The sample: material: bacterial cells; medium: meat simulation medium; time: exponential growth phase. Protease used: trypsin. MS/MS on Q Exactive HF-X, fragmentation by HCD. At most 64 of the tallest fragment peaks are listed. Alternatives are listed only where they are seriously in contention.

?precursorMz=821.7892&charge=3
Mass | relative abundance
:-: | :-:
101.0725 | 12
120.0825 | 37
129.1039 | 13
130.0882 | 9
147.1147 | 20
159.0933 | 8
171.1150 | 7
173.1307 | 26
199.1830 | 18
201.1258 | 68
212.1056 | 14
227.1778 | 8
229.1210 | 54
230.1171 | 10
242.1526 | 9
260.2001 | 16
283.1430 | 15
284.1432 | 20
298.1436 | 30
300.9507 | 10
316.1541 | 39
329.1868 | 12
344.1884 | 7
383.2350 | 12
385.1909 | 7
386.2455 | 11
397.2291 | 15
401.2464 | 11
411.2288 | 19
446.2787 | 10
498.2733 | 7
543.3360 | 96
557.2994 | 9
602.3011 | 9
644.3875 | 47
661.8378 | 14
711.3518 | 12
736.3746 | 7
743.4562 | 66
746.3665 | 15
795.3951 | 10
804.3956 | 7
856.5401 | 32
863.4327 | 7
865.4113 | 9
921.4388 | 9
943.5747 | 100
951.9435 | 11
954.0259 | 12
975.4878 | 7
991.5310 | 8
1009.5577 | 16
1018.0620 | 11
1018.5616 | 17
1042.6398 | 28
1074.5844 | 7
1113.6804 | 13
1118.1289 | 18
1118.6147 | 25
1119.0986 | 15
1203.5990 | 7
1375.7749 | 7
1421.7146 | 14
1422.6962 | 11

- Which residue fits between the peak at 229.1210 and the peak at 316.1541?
  That is a gap of 87.0331, so it matches serine (S) (residue mass 87.0320).

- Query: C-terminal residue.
  K, that is, lysine.

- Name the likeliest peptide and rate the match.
  VESIQTSTNKDFAVSLVTPWIK (almost certain, 99%)

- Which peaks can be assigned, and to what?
  immonium Q	101.0725
immonium F	120.0825
y(1)-H2O	129.1039
y(1)-NH3	130.0882
y(1)	147.1147
immonium W	159.0933
internal AV	171.1150
a(2)	201.1258
internal QT-H2O	212.1056
b(2)	229.1210
internal QT	230.1171
internal IQ	242.1526
y(2)	260.2001
internal PW	284.1432
b(3)-H2O	298.1436
b(3)	316.1541
internal SIQ	329.1868
internal TPW	385.1909
internal PWI	397.2291
internal SLVT	401.2464
b(4)-H2O	411.2288
y(3)	446.2787
internal TPWI	498.2733
y(4)	543.3360
b(5)	557.2994
b(11)²⁺	602.3011
y(5)	644.3875
b(13)²⁺	711.3518
y(6)	743.4562
b(15)-H2O²⁺	795.3951
b(15)²⁺	804.3956
y(7)	856.5401
y(8)	943.5747
y(17)²⁺	954.0259
y(18)²⁺	1018.0620
y(18)²⁺+i	1018.5616
y(9)	1042.6398
y(19)²⁺	1074.5844
y(10)	1113.6804
y(20)²⁺	1118.1289
b(11)	1203.5990
y(12)	1375.7749
b(13)	1421.7146

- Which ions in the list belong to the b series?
  b2, b3, b5, b11, b13 and b15.

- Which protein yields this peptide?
  DUF2892 domain-containing protein (C122C_0205, A0A9Q3XSP9, Leuconostoc gasicomitatum), residues 2 to 23.